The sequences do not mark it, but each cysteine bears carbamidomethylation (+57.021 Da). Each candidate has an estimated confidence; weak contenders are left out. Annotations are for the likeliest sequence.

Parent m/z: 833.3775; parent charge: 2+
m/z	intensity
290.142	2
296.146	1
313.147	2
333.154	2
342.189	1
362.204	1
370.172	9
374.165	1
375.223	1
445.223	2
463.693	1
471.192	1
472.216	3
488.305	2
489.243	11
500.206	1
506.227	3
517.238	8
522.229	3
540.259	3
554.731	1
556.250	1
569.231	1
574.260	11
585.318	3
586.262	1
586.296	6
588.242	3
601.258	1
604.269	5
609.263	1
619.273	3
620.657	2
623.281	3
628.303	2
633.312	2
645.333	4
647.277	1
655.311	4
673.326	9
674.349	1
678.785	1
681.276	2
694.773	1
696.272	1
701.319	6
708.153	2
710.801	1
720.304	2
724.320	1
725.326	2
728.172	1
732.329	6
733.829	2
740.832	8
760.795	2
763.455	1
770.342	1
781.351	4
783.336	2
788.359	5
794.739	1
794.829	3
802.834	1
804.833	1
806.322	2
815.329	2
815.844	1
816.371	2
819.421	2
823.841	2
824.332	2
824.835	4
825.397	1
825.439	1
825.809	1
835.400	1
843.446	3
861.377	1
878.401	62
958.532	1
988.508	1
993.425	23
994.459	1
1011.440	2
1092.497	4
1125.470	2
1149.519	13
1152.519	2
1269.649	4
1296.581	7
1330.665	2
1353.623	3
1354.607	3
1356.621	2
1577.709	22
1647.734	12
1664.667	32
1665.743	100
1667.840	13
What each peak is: 290.142 y2, 522.229 y4, 623.281 y5, 724.320 y6, 781.351 y7, 878.401 y8, 993.425 y9, 1092.497 y10, 1149.519 y11, 1296.581 y12, 1353.623 y13, 313.147 b3, 370.172 b4, 517.238 b5, 574.260 b6, 673.326 b7, 788.359 b8, 374.165 y3-17, 861.377 y8-17, 732.329 y14-18(2+), 500.206 b5-17, 556.250 b6-18, 655.311 b7-18, 770.342 b8-18, 489.243 a5, 645.333 a7, 1665.743 p, 333.154 internal-QGF, 586.296 internal-PQGFGV
What it could be:
  SPQGFGVDPGTTMTDR 99%
Modifications: none; Formula: C69H108N20O26S; Monoisotopic mass: 1664.7464 Da; Mass error: -3.6 ppm; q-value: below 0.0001; Precursor neutral mass: 1664.740 Da

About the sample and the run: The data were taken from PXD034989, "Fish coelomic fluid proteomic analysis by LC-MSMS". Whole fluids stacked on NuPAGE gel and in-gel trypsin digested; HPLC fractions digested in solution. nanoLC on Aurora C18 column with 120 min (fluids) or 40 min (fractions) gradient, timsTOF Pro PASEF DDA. Protease used: trypsin. The experiment used timsTOF Pro as its mass spectrometer.